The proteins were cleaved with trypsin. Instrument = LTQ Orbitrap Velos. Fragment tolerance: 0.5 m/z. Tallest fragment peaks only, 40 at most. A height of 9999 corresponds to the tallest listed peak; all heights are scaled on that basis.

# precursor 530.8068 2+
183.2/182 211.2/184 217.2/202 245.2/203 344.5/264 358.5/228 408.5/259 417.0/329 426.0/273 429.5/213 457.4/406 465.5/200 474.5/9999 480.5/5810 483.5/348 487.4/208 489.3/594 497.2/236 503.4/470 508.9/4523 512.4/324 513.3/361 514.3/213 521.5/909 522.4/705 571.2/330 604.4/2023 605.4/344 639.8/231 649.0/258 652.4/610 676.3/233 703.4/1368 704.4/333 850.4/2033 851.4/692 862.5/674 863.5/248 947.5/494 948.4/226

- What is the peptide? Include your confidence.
  1. IPFVTNITR [0.90]

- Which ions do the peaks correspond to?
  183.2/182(a_2) 211.2/184(b_2) 217.2/202(n/a) 245.2/203(n/a) 344.5/264(n/a) 358.5/228(n/a) 408.5/259(n/a) 417.0/329(n/a) 426.0/273(n/a) 429.5/213(n/a) 457.4/406(b_4) 465.5/200(n/a) 474.5/9999(y_8²⁺) 480.5/5810(n/a) 483.5/348(n/a) 487.4/208(n/a) 489.3/594(n/a) 497.2/236(n/a) 503.4/470(y_4) 508.9/4523(n/a) 512.4/324(n/a) 513.3/361(n/a) 514.3/213(n/a) 521.5/909(p-H2O²⁺) 522.4/705(n/a) 571.2/330(n/a) 604.4/2023(y_5) 605.4/344(y_5 M+1) 639.8/231(n/a) 649.0/258(n/a) 652.4/610(n/a) 676.3/233(n/a) 703.4/1368(y_6) 704.4/333(y_6 M+1) 850.4/2033(y_7) 851.4/692(y_7 M+1) 862.5/674(n/a) 863.5/248(n/a) 947.5/494(y_8) 948.4/226(y_8 M+1)

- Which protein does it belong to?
  Nucleolin-like protein (BEMITA_LOCUS8247, A0A7S5LJW4), residues 292 to 300.

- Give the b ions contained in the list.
  b2 and b4.

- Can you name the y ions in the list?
  y4, y5, y6, y7 and y8.